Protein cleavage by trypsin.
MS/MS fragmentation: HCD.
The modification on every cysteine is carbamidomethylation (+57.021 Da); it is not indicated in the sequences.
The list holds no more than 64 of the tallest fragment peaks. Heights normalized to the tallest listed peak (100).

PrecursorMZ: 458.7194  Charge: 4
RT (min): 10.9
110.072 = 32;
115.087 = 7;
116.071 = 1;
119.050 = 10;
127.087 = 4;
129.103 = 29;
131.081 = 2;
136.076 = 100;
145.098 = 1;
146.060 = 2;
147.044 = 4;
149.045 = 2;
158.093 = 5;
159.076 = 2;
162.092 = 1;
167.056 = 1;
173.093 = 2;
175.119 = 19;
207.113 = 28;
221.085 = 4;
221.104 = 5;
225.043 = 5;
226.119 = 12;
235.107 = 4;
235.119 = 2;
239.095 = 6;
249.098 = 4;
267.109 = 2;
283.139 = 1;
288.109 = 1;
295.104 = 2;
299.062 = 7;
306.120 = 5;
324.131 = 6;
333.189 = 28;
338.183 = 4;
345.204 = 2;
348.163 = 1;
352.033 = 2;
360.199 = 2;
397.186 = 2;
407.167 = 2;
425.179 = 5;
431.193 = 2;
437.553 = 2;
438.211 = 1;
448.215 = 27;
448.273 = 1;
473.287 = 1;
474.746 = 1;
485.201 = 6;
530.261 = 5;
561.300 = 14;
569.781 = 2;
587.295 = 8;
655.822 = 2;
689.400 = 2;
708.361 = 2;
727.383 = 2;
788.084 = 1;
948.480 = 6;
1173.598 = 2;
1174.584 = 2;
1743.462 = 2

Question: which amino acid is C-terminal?
Arginine, R.

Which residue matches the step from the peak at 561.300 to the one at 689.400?
The gap equals 128.100 and corresponds to lysine (K), which has a residue mass of 128.095.

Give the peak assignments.
175.119 is y1 +R, 333.189 is y3 +SA, 448.215 is y4 +D, 561.300 is y5 +L, 689.400 is y6 +K, 345.204 is y6²⁺, 948.480 is y9 +GSD, 474.746 is y9²⁺, 1173.598 is y11 +PQ, 587.295 is y11²⁺, 655.822 is y12²⁺ +H, 437.553 is y12³⁺, 235.107 is b2 +YA, 158.093 is y1-NH3, 431.193 is y4-NH3, 530.261 is y10-NH3²⁺, 207.113 is a2, 131.081 is internal TG-CO, 145.098 is internal AT-CO, 159.076 is internal TG, 173.093 is internal AT, 226.119 is internal PQ, 235.119 is internal HP, 249.098 is internal EH-H2O, 267.109 is internal EH, 283.139 is internal PQG, 306.120 is internal GEH-H2O, 324.131 is internal GEH, 425.179 is internal TGEH, 485.201 is internal PQGSD, 110.072 is imm H, 136.076 is imm Y

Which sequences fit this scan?
#1 YATGEHPQGSDKLDSAR (prob. 99%)

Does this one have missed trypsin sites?
The missed-cleavage count is 1, with no cut after K12.

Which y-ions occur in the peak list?
y1, y3, y4, y5, y6, y9, y11 and y12.